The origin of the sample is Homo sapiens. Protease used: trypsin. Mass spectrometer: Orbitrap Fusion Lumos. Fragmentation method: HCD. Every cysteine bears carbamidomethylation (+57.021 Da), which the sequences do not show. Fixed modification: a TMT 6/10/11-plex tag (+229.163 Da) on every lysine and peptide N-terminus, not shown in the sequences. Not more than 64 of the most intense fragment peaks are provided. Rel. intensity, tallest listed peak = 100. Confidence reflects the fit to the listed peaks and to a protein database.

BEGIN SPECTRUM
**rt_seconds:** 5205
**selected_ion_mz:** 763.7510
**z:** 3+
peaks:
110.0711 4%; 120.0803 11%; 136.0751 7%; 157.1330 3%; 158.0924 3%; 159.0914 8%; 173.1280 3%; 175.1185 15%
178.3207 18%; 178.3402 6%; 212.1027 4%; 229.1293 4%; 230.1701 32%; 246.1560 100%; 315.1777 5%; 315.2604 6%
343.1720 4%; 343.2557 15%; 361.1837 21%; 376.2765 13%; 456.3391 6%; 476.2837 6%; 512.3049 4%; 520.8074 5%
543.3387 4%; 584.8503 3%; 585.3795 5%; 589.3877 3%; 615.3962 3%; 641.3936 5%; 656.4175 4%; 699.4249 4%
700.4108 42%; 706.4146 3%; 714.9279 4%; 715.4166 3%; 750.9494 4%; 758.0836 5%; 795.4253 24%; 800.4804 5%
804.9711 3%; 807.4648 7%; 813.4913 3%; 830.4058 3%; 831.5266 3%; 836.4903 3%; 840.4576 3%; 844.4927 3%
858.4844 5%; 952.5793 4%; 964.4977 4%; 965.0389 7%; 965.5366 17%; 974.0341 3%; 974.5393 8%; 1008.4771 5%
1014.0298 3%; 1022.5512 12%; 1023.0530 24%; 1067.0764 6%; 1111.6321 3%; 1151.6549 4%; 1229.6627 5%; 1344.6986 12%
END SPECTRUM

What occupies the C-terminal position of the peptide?
That is arginine (R).

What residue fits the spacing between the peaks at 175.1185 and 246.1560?
They sit 71.0375 apart, and that matches alanine (A) (residue mass 71.0371).

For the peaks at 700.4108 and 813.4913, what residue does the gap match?
The difference is 113.0805, which corresponds to leucine or isoleucine (L/I), residue mass 113.0841.

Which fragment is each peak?
- imm F, 120.0803
- y1-NH3+, 158.0924
- y1+, 175.1185
- y2-NH3+, 229.1293
- whole tag, 230.1701
- y2+, 246.1560
- a1+, 315.2604
- y3-H2O+, 343.1720
- b1+, 343.2557
- y3+, 361.1837
- b2+, 456.3391
- b7-NH3++, 512.3049
- b8++, 584.8503
- b3+, 585.3795
- b9++, 641.3936
- b4+, 700.4108
- b10-NH3++, 706.4146
- b10++, 714.9279
- parent-NH3+++, 758.0836
- y14++, 795.4253
- b12++, 807.4648
- b5+, 813.4913
- b6-NH3+, 952.5793
- b15++, 965.0389
- y9+, 1008.4771
- b16-NH3++, 1014.0298
- b16++, 1022.5512
- b16++ isotope, 1023.0530
- b8-NH3+, 1151.6549

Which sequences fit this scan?
IIEDLRAQIFANTVDN(deam)AR
Match confidence: 99%

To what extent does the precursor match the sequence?
Calculation gives m/z 763.7515, hence an error of -0.7 ppm.

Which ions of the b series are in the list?
b1, b2, b3, b4, b5, b8, b9, b10, b12, b15 and b16.

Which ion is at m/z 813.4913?
What appears at m/z 813.4913 is b5+, namely the first 5 residues (IIEDL), charge 1+.